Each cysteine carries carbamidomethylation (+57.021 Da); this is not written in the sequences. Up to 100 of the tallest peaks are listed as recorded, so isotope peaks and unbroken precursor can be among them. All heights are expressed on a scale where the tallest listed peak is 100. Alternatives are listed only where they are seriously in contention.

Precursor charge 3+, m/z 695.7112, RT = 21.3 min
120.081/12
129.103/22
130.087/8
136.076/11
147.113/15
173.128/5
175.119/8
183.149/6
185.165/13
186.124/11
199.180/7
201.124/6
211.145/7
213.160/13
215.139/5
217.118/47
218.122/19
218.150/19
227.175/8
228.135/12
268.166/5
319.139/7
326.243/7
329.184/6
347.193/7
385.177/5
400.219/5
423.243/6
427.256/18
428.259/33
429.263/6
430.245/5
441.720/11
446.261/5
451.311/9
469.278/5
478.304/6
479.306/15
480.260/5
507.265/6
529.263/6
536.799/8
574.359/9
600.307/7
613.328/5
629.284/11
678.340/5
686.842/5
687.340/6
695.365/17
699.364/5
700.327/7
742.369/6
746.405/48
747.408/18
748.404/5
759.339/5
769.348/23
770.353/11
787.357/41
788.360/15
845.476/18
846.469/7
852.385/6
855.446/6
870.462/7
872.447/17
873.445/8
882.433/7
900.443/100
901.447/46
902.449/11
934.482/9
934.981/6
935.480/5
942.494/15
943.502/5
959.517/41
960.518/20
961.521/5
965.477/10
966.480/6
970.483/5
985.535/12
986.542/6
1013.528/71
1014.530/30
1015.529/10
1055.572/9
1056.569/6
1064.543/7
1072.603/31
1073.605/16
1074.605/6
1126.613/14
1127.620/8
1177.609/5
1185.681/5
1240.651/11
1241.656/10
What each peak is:
y1-18: 129.10
y1-17: 130.09
y1: 147.11
int LI-28: 199.18
y2-17: 201.12
y2: 218.15
int LI: 227.18
int LN: 228.14
y3-18: 329.18
y3: 347.19
b7-18^2+: 385.18
int VGDK: 400.22
y8^2+: 423.24
b8-18^2+: 441.72
y4: 446.26
y9^2+: 480.26
b9^2+: 507.27
y10^2+: 536.80
y5: 574.36
b5: 629.28
b6: 700.33
y7: 746.41
y7 isotope: 747.41
b7-18: 769.35
b7-18 isotope: 770.35
b7: 787.36
b7 isotope: 788.36
y8: 845.48
a8: 872.45
a8 isotope: 873.45
b8-18: 882.43
b8: 900.44
b8 isotope: 901.45
b8 2nd isotope: 902.45
b17^2+: 934.48
b17^2+ isotope: 934.98
b17^2+ 2nd isotope: 935.48
y9-17: 942.49
y9-17 isotope: 943.50
y9: 959.52
y9 isotope: 960.52
y9 2nd isotope: 961.52
y18^2+: 985.54
b9: 1013.53
b9 isotope: 1014.53
b9 2nd isotope: 1015.53
y10-17: 1055.57
y10-17 isotope: 1056.57
y10: 1072.60
y10 isotope: 1073.61
y10 2nd isotope: 1074.61
b10: 1126.61
b10 isotope: 1127.62
y11: 1185.68
b11: 1240.65
b11 isotope: 1241.66
Potential peptides:
1) DRIEDASLILNVGDKVEAK (prob. 0.99)
Mods: none
Elemental formula: C89H153N25O32
Mass error: +0.2 ppm
Explained intensity: 69%
Neutral mass: 2084.112 Da
Order not shown by the fragments: R2-D5, G13-D14
Looks chimeric with: LVLVLNCGSSSLK, 2+, precursor 695.39. Ions: b2 213.16, b3 326.24, y8 852.39, y9 965.48, y10 1064.54

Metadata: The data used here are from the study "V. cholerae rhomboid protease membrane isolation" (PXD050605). Organism(s): Vibrio cholerae O1 biovar El Tor str. N16961. Conditions of this sample: strain: N16961; material: membrane fraction; fraction: gel band 10. Protein digestion was performed with trypsin. Spectra from Orbitrap Fusion Lumos.